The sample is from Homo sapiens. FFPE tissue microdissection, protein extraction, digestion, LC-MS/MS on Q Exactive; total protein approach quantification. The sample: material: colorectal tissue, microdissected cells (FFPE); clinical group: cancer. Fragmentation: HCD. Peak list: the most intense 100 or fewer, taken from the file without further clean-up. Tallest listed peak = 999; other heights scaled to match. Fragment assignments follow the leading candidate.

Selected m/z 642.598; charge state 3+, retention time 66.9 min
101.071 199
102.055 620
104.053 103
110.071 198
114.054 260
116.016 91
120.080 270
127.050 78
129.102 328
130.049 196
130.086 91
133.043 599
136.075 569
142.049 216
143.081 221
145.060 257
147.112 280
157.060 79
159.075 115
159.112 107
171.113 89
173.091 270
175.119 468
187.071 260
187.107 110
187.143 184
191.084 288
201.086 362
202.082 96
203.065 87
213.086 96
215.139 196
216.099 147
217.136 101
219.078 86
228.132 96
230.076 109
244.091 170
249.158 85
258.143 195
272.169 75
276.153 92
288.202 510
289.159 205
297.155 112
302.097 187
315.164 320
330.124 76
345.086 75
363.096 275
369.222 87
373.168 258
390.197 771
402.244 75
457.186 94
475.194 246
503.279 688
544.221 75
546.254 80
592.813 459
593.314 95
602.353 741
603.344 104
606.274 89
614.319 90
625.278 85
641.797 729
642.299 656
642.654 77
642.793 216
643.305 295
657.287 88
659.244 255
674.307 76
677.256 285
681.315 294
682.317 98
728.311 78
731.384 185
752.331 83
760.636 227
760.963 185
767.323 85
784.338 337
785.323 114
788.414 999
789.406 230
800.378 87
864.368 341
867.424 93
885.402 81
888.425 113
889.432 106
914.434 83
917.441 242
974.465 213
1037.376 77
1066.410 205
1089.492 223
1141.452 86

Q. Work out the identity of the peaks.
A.
147.112: y1 +K
276.153: y2 +E
390.197: y3 +N
503.279: y4 +I
602.353: y5 +V
731.384: y6 +E
788.414: y7 +G
917.441: y8 +E
974.465: y9 +G
1089.492: y10 +N[Deamidated]
625.278: y11^2 +C[Carbamidomethyl]
216.099: b2 +QS
315.164: b3 +V
475.194: b4 +C[Carbamidomethyl]
677.256: b6 +SD
129.102: y1-H2O
130.086: y1-NH3
258.143: y2-H2O
373.168: y3-NH3
297.155: b3-H2O
457.186: b4-H2O
544.221: b5-H2O
659.244: b6-H2O
101.071: a1
244.091: internal GEG
302.097: internal N[Deamidated]GE
345.086: internal C[Carbamidomethyl]SD-H2O
363.096: internal C[Carbamidomethyl]SD
102.055: immonium E
133.043: immonium C(cam)

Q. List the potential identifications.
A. QSVC[Carbamidomethyl]SDC[Carbamidomethyl]N[Deamidated]GEGEVINEK - confident, 99%

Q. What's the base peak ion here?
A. m/z 788.414 is labelled y7, which refers to the last 7 residues (GEVINEK), charge 1+.

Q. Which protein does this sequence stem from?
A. DnaJ homolog subfamily A member 2 (DNAJA2, O60884), residues 183 to 199.